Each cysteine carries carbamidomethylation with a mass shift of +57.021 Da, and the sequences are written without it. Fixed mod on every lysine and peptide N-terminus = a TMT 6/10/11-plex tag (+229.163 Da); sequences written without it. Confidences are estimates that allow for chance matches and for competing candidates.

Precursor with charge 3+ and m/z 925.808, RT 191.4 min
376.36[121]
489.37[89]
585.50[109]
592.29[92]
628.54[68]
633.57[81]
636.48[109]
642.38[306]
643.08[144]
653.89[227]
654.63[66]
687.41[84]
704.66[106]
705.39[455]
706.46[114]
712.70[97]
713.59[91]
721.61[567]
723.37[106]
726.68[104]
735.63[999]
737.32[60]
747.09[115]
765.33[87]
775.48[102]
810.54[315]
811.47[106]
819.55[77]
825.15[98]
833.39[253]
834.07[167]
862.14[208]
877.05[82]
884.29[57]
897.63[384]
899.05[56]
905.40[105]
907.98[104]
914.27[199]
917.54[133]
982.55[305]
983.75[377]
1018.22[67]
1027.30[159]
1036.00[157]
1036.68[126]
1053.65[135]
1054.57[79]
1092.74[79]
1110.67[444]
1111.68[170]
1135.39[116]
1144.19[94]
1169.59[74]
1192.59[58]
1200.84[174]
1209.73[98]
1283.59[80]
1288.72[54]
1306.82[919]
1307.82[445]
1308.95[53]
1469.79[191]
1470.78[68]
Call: NFTIPDHDNWPVGAGDSSFIK
Chance of being right: 0.99
Could also be: none found
Mods: only the fixed ones; Elemental formula: C121[13C]8H189N29[15N]2O37; Monoisotopic mass: 2774.4070 Da; Matched intensity: 71%; From protein: Peroxisomal trans-2-enoyl-CoA reductase (Pecr, Q9WVK3); Position in protein: 271-291; Species: Rattus norvegicus; Observed mass: 2774.402 Da
Annotation:
376.36[121] y1
489.37[89] y2
585.50[109] b8 2+
592.29[92] b3
628.54[68] unknown
633.57[81] unknown
636.48[109] y3
642.38[306] b9 2+
643.08[144] unknown
653.89[227] y11 2+
654.63[66] unknown
687.41[84] b4-H2O
704.66[106] unknown
705.39[455] b4
706.46[114] unknown
712.70[97] unknown
713.59[91] unknown
721.61[567] unknown
723.37[106] unknown
726.68[104] unknown
735.63[999] b10 2+
737.32[60] unknown
747.09[115] y12 2+
765.33[87] unknown
775.48[102] unknown
810.54[315] y5
811.47[106] y5 iso1
819.55[77] unknown
825.15[98] unknown
833.39[253] b12 2+
834.07[167] unknown
862.14[208] b13 2+
877.05[82] unknown
884.29[57] unknown
897.63[384] b14 2+
899.05[56] unknown
905.40[105] unknown
907.98[104] unknown
914.27[199] unknown
917.54[133] b6
982.55[305] y7
983.75[377] b16 2+
1018.22[67] b17-H2O 2+
1027.30[159] b17 2+ or y17-H2O 2+
1036.00[157] y17 2+
1036.68[126] unknown
1053.65[135] y8
1054.57[79] unknown
1092.74[79] unknown
1110.67[444] y9
1111.68[170] y9 iso1
1135.39[116] unknown
1144.19[94] b19 2+
1169.59[74] b8
1192.59[58] unknown
1200.84[174] b20 2+
1209.73[98] y10
1283.59[80] b9
1288.72[54] y11-H2O
1306.82[919] y11
1307.82[445] y11 iso1
1308.95[53] unknown
1469.79[191] b10
1470.78[68] b10 iso1

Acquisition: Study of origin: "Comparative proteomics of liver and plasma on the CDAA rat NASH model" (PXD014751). Sample source (organism): Rattus norvegicus. Conditions of this sample: strain: Han Wistar (RjHan:WI); time: 12 weeks on diet; diet: CDAA and CSAA animals mixed in one TMT plex. The protein sample was treated with trypsin for digestion. MS instrument: Orbitrap Fusion Lumos | fragmentation: CID. Fragment tolerance: 0.5 m/z.